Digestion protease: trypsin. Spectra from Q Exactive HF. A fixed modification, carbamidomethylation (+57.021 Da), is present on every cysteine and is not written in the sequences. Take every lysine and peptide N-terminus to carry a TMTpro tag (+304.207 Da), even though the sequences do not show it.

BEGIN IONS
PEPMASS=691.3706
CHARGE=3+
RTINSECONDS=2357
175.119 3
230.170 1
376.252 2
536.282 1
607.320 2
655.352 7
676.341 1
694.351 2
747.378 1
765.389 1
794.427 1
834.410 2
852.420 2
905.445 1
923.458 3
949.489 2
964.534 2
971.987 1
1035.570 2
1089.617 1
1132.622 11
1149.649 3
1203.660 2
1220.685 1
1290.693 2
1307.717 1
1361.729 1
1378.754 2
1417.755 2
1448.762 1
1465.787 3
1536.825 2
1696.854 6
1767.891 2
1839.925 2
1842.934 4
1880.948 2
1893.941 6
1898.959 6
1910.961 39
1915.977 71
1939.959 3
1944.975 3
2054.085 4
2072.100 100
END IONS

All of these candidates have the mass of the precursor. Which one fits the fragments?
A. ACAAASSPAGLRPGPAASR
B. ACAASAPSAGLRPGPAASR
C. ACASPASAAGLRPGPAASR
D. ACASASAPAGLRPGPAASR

Best fit: D

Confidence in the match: confident
Matched peaks: {"y1+": 175.119, "b1+": 376.252, "b2+": 536.282, "b3+": 607.320, "y7+": 655.352, "b4-H2O+": 676.341, "b4+": 694.351, "b5-H2O+": 747.378, "b5+": 765.389, "y8-NH3+": 794.427, "b6-H2O+": 834.410, "b6+": 852.420, "b7-H2O+": 905.445, "b7+": 923.458, "b18++": 949.489, "y10-NH3+": 964.534, "y11-NH3+": 1035.570, "y12-NH3+": 1132.622, "y12+": 1149.649, "y13-NH3+": 1203.660, "y13+": 1220.685, "y14-NH3+": 1290.693, "y14+": 1307.717, "y15-NH3+": 1361.729, "y15+": 1378.754, "b12+": 1417.755, "y16-NH3+": 1448.762, "y16+": 1465.787, "y17+": 1536.825, "y18+": 1696.854, "b18-NH3+": 1880.948, "precursor+": 2072.100}